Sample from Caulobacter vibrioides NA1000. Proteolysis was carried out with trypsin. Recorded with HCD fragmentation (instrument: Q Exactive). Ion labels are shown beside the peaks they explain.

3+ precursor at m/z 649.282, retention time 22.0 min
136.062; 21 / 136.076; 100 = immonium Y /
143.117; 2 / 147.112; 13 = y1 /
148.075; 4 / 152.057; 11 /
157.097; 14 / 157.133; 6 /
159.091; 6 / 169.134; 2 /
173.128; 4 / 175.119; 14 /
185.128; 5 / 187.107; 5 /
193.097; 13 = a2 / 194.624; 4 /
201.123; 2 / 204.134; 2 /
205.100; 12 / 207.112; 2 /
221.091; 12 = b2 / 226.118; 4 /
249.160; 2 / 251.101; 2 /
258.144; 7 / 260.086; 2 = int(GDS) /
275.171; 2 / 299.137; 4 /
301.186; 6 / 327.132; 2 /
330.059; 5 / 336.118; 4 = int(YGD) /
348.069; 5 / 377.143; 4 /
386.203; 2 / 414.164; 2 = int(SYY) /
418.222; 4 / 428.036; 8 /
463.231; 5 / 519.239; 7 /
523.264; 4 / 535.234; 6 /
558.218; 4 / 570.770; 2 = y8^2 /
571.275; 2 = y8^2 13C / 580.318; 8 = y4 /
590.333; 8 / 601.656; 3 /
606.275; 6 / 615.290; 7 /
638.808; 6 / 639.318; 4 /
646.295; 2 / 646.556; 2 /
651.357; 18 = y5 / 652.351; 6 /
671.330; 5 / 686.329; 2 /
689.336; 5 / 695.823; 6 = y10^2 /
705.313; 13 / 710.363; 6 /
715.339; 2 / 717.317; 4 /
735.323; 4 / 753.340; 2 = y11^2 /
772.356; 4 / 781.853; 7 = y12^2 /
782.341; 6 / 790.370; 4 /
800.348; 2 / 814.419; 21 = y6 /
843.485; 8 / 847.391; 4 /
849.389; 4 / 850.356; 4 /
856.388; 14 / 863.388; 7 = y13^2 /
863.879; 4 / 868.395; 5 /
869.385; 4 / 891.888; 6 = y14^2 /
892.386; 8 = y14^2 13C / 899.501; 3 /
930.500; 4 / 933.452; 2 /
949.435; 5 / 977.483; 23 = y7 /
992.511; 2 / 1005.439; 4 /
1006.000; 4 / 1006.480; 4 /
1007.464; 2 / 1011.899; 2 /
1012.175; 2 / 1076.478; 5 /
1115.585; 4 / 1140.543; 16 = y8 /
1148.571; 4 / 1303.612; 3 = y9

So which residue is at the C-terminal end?
Lysine, i.e. K.

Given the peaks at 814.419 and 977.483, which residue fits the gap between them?
With a residue mass of 163.063, tyrosine (Y) matches the gap of 163.064.

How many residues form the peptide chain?
15 residues in total.

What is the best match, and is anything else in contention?
YGYGDSYYYYANYRK (0.99)

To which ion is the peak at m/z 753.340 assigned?
The peak at m/z 753.340 is assigned to y11^2, which represents the last 11 residues (DSYYYYANYRK), charge 2+.

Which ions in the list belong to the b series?
b2.

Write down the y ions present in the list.
y1, y4, y5, y6, y7, y8, y9, y10, y11, y12, y13 and y14.